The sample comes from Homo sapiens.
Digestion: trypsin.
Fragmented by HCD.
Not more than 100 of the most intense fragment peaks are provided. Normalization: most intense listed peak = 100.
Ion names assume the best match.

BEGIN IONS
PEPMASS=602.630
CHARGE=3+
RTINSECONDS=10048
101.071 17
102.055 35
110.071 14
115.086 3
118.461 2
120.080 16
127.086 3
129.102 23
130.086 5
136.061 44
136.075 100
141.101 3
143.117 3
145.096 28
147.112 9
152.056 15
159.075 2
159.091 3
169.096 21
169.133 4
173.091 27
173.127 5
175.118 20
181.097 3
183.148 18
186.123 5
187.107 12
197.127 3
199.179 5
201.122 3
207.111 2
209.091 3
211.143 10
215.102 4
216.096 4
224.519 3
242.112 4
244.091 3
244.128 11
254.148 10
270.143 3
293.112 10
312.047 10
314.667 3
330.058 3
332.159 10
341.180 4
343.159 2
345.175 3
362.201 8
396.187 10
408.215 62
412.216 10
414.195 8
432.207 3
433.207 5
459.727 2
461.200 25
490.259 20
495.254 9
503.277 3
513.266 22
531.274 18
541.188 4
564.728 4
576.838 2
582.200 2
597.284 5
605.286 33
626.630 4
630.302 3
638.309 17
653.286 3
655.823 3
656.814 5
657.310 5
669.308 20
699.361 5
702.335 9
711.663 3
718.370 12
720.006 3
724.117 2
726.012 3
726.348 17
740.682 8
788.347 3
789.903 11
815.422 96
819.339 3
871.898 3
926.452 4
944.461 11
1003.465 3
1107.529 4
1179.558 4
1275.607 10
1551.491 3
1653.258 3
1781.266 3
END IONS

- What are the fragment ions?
  175.118 = y1+, 490.259 = y4+, 605.286 = y5+, 718.370 = y6+, 815.422 = y7+, 408.215 = y7++, 944.461 = y8+, 1107.529 = y9+, 1275.607 = y11+, 638.309 = y11++, 173.091 = b2+, 244.128 = b3+, 345.175 = b4+, 432.207 = b5+, 531.274 = b6+, 699.361 = b8+, 926.452 = y8-H2O+, 414.195 = b5-H2O+, 513.266 = b6-H2O+, 145.096 = a2+, 503.277 = a6+, 141.101 = PA-CO internal, 169.096 = PA internal, 169.133 = VP-CO internal, 173.127 = SL-CO internal, 183.148 = PL-CO internal, 187.107 = SV internal, 197.127 = VP internal, 201.122 = SL internal, 211.143 = PL internal, 293.112 = YE internal, 332.159 = PAY internal, 461.200 = PAYE internal, 102.055 = E immonium, 136.075 = Y immonium

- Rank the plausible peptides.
  TAATSVPAYEPLDSLDR
Probability: 0.90

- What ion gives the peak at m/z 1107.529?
  The ion y9+ gives the peak at m/z 1107.529; it corresponds to the last 9 residues (YEPLDSLDR), charge 1+.

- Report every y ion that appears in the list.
  y1, y4, y5, y6, y7, y8, y9 and y11.